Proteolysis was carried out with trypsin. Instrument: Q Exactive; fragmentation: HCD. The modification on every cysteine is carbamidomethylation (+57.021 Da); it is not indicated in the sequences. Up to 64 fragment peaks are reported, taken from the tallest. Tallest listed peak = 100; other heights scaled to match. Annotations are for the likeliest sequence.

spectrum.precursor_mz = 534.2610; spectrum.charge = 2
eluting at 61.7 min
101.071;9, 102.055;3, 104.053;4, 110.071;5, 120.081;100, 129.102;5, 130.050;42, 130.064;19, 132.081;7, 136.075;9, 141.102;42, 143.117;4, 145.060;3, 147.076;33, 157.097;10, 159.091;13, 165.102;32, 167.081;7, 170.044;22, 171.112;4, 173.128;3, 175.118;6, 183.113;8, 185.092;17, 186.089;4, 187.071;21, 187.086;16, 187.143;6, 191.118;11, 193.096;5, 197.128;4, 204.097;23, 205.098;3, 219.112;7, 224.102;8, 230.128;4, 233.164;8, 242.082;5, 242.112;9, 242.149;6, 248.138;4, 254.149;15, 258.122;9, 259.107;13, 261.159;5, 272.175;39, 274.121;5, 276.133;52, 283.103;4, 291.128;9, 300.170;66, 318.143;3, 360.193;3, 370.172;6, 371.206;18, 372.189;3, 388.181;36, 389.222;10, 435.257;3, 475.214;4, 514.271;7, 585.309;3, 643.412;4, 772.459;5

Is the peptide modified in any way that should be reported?
Nope.

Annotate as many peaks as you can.
147.08,y1
204.10,y2
291.13,y3
388.18,y4
475.21,y5
276.13,b2
389.22,b3
130.05,y1-NH3
186.09,y2-H2O
187.07,y2-NH3
370.17,y4-H2O
258.12,b2-H2O
259.11,b2-NH3
371.21,b3-H2O
372.19,b3-NH3
248.14,a2
145.06,int GS
157.10,int SP-CO
167.08,int SP-H2O
185.09,int SP
205.10,int FG
224.10,int GSP-H2O
233.16,int LF-CO
242.11,int GSP
242.15,int QL
261.16,int LF
101.07,Imm-Q
120.08,Imm-F

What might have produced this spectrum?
{"FQLFGSPSGQ": 0.99}